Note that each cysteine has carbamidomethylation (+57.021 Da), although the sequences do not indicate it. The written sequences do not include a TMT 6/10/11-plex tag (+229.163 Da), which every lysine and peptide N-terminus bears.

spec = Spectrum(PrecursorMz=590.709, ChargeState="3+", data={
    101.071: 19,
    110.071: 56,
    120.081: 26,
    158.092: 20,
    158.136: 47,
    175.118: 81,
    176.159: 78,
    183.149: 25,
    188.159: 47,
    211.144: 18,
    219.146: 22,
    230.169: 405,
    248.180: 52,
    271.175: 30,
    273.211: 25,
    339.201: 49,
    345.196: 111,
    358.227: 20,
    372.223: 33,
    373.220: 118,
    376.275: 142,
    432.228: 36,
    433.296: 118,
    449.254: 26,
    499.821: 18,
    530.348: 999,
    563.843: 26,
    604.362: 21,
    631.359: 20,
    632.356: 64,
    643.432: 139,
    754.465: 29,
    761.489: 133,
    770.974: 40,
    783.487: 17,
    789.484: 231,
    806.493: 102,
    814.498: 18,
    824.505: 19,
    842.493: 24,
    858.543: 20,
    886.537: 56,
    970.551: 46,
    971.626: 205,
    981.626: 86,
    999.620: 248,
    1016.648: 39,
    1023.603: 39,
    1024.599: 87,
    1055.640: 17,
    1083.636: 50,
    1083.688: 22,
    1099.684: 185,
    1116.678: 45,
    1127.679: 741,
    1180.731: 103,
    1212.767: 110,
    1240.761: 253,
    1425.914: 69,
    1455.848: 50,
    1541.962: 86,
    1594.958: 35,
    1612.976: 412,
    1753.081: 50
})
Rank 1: DSKPIQLPGK [0.99]
Modifications: only the fixed ones
Backbone bonds with an ion: 9 of 9
Source protein: BTB domain-containing protein (NEMVEDRAFT_v1g244343, A7SCQ0)
Protein positions: 177-186
Protein's organism: Nematostella vectensis
Order taken from the database: none
Marked peaks: Imm-Q (101.071) | internal-PI-CO (183.149) | internal-PI (211.144) | tag ion (230.169) | internal-PIQ (339.201) | b1 (345.196) | y1 (376.275) | b2 (432.228) | y2 (433.296) | y3 (530.348) | y4 (643.432) | y5-NH3 (754.465) | a3 (761.489) | b3 (789.484) | a4 (858.543) | b4 (886.537) | a5 (971.626) | y7 (981.626) | b5 (999.620) | a6 (1099.684) | b6 (1127.679) | a7 (1212.767) | b7 (1240.761) | y9 (1425.914)

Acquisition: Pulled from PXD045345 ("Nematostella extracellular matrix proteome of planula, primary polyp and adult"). Sample origin: Nematostella vectensis. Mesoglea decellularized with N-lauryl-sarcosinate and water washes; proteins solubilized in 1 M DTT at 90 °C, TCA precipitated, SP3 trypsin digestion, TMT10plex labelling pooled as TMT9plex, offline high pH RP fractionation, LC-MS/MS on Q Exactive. Conditions of this sample: material: decellularized mesoglea (extracellular matrix). Digested with trypsin. MS used: Q Exactive.